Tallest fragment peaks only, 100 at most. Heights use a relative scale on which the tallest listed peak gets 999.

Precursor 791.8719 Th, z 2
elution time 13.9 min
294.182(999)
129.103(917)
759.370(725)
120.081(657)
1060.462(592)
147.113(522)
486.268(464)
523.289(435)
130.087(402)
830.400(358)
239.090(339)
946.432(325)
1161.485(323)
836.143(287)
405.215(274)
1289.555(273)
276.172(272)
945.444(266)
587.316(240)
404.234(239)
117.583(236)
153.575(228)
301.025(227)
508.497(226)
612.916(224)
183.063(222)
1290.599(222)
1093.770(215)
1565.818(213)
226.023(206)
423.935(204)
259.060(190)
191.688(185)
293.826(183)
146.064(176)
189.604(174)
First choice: RSLETGDAN(deam)DTQFK (firm)
PTMs: deamidation on N9
Molecular formula: C65H103N19O27
Monoisotopic mass: 1581.7271 Da
Explained intensity: 65%
Bond coverage: 9 of 13
Species: Nitrospira moscoviensis
Neutral mass: 1581.729 Da
Peaks accounted for: 147.113 = y1 | 294.182 = y2 | 523.289 = y4 | 486.268 = b4 | 587.316 = b5 | 759.370 = b7 | 830.400 = b8 | 945.444 = b9 | 1060.462 = b10 | 1161.485 = b11 | 1289.555 = b12 | 129.103 = y1-H2O | 130.087 = y1-NH3 | 276.172 = y2-H2O | 404.234 = y3-H2O | 405.215 = y3-NH3 | 120.081 = imm F

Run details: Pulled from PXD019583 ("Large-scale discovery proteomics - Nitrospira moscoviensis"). Derived from Nitrospira moscoviensis. Experimental condition: strain: M-1; genome: NZ_CP011801.1; material: cells; medium: NOB mineral salts medium with nitrite; setting: membrane bioreactor, steady state; extract: membrane protein fraction (DDM solubilised). Peptides were produced with trypsin as the protease. Data were collected on Q Exactive.